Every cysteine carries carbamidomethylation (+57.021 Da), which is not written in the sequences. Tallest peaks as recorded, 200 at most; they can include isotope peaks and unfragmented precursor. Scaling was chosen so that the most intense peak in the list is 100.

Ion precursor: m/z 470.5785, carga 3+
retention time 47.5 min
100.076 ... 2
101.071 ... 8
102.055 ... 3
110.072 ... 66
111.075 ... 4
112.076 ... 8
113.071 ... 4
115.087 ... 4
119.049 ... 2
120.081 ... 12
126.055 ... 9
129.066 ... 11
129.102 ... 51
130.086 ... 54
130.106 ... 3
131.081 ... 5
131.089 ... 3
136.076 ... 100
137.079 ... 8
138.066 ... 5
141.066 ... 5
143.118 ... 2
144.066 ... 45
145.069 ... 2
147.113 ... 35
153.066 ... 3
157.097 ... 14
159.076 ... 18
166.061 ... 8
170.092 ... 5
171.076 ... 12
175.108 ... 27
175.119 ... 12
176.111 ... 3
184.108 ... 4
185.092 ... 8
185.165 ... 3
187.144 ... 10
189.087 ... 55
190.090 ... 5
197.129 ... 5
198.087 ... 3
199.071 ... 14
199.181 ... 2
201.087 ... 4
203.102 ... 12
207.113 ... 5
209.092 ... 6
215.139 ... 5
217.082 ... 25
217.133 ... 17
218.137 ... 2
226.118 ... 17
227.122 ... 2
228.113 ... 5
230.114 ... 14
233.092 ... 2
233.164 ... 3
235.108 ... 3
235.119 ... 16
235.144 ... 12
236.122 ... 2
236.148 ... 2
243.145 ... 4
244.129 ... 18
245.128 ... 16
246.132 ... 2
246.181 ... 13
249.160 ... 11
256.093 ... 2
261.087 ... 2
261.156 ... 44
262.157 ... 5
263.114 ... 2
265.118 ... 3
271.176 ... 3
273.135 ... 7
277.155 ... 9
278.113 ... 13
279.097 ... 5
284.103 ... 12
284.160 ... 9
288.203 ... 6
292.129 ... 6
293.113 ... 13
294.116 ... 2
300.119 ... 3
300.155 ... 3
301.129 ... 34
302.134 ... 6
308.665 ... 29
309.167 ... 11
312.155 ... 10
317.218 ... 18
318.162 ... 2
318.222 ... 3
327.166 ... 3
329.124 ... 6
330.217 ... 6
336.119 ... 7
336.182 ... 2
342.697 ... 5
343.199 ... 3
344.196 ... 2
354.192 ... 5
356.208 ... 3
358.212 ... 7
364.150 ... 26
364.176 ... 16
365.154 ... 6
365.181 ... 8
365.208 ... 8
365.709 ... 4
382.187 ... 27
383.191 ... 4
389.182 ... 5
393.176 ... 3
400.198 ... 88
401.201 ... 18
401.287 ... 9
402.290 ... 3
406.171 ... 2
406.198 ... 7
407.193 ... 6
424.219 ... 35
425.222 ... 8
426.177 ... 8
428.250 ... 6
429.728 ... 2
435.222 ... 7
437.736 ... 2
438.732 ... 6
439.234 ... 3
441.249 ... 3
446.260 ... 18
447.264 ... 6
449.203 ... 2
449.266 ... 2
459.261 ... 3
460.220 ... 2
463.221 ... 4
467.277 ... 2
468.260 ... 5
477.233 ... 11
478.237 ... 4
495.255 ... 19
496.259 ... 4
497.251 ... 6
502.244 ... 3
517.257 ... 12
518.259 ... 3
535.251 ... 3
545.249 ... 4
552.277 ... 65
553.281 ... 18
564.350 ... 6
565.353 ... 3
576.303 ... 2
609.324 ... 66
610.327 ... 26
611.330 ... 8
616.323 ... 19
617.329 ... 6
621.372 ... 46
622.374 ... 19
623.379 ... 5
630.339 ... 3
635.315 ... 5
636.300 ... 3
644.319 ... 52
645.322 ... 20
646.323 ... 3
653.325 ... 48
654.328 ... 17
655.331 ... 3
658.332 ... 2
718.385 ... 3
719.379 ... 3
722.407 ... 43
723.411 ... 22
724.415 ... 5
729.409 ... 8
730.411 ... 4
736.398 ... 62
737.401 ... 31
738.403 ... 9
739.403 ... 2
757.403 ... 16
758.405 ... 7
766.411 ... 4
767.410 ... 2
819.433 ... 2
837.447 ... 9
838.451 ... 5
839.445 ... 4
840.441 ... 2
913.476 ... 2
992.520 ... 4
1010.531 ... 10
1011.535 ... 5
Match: VYHPFITGAYNK - confident
Modified residues: none | Chemical formula: C68H96N16O17 | Calculated mass: 1408.7139 Da | Precursor mass error: -0.2 ppm | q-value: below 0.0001 | From protein: Vigilin (hdlbpa, A0A8C4IMB9) | Position in protein: 230-241 | Protein's organism: Dicentrarchus labrax | Residues whose order the peaks leave open: V1-H3
Fragment annotation: 147.11 y1 | 261.16 y2 | 131.08 y2++ | 424.22 y3 | 495.26 y4 | 552.28 y5 | 653.33 y6 | 327.17 y6++ | 766.41 y7 | 913.48 y8 | 1010.53 y9 | 400.20 b3 | 497.25 b4 | 644.32 b5 | 757.40 b6 | 429.73 b7++ | 129.10 y1-H2O | 130.09 y1-NH3 | 243.15 y2-H2O | 244.13 y2-NH3 | 407.19 y3-NH3 | 535.25 y5-NH3 | 635.32 y6-H2O | 636.30 y6-NH3 | 318.16 y6-H2O++ | 992.52 y9-H2O | 245.13 b2-H2O | 382.19 b3-H2O | 235.14 a2 | 616.32 a5 | 729.41 a6 | 101.07 internal-GA-CO | 129.07 internal-GA | 141.07 internal-TG-H2O | 159.08 internal-TG | 187.14 internal-IT-CO | 197.13 internal-IT-H2O | 207.11 internal-AY-CO | 215.14 internal-IT | 230.11 internal-TGA | 235.11 internal-AY | 235.12 internal-HP | 273.14 internal-YH-CO | 278.11 internal-YN | 292.13 internal-GAY | 301.13 internal-YH | 343.20 internal-ITGA | 358.21 internal-PFI | 393.18 internal-TGAY | 406.17 internal-GAYN | 459.26 internal-PFIT | 545.25 internal-YHPF | 110.07 imm. H | 120.08 imm. F | 136.08 imm. Y | 111.08 imm. H M+1 | 130.11 y1-H2O M+1 | 131.09 y1-NH3 M+1 | 137.08 imm. Y M+1 | 236.12 internal-HP M+1 | 236.15 a2 M+1 | 246.13 b2-H2O M+1 | 262.16 y2 M+1 | 302.13 internal-YH M+1 | 383.19 b3-H2O M+1 | 401.20 b3 M+1 | 425.22 y3 M+1 | 496.26 y4 M+1 | 553.28 y5 M+1 | 617.33 a5 M+1 | 645.32 b5 M+1 | 646.32 b5 M+2 | 654.33 y6 M+1 | 655.33 y6 M+2 | 730.41 a6 M+1 | 758.41 b6 M+1 | 767.41 y7 M+1 | 1011.54 y9 M+1

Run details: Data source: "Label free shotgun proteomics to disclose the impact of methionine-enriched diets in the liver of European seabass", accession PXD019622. The sample was obtained from Dicentrarchus labrax. Sample conditions: material: liver; time: 85 days of feeding. Proteolysis was carried out with trypsin. Instrument for these spectra: Q Exactive.